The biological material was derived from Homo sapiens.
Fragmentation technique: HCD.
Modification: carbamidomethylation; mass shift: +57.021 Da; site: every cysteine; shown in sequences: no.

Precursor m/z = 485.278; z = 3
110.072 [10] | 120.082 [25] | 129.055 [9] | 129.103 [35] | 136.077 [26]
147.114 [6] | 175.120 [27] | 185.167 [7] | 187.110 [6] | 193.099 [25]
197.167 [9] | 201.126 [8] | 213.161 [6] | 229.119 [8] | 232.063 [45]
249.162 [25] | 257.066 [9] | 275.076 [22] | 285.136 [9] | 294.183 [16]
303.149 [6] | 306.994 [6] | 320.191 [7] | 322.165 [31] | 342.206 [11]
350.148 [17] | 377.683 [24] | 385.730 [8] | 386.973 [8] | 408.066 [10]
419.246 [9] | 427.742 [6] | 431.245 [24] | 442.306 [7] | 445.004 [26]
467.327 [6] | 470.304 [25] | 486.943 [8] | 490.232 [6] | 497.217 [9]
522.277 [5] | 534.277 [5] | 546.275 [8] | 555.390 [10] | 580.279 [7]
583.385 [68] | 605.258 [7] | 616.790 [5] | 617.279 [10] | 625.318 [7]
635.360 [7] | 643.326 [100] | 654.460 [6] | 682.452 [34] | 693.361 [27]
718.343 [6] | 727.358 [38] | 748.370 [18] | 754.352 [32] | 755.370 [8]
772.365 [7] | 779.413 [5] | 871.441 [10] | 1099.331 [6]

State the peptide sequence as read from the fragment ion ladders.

Precursor m/z 485.278, charge 3+, neutral mass 1452.812 Da.

y series (read from the C-terminus; start 19.018, water plus a proton):
y1 147.114: +128.096 = K
y2 294.183: +147.069 = F
y3 431.245: +137.062 = H
y4 546.275: +115.030 = D
y5 643.326: +97.051 = P
y6 772.365: +129.039 = E
y7 871.441: +99.076 = V
Taking the last y ion from MH+ leaves 582.38 = a stretch that the mass alone does not identify

The b series is read from the N-terminus and starts from a proton (1.007):
b ion 470.304: +469.297 = a stretch that the mass alone does not identify
b ion 583.385: +113.081 = L/I
b ion 682.452: +99.067 = V

So far the sequence reads {469.297}LVEPDHFK, with masses in place of the unread parts. Any L could be I.

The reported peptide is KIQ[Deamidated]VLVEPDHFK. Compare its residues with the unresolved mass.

Gap 469.297 -> KIQ[Deamidated]V (469.290)
Total: 1452.798 Da calculated, 1452.812 Da from the precursor.

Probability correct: 99%
Peak assignments:
643.326,y5+
583.385,b5+
129.103,y1-H2O+
682.452,b6+
754.352,y6-H2O+
322.165,y5++
120.082,immonium F
470.304,b4+
431.245,y3+
377.683,y6-H2O++
350.148,int PDH
294.183,y2+
342.206,int IQ[Deamidated]V
871.441,y7+
555.390,a5+
110.072,immonium H
285.136,int HF
497.217,int PDHF
546.275,y4+
229.119,int Q[Deamidated]V
201.126,int Q[Deamidated]V-CO
625.318,y5-H2O+
442.306,a4+
772.365,y6+
185.167,int VL-CO
654.460,a6+
147.114,y1+
213.161,int VL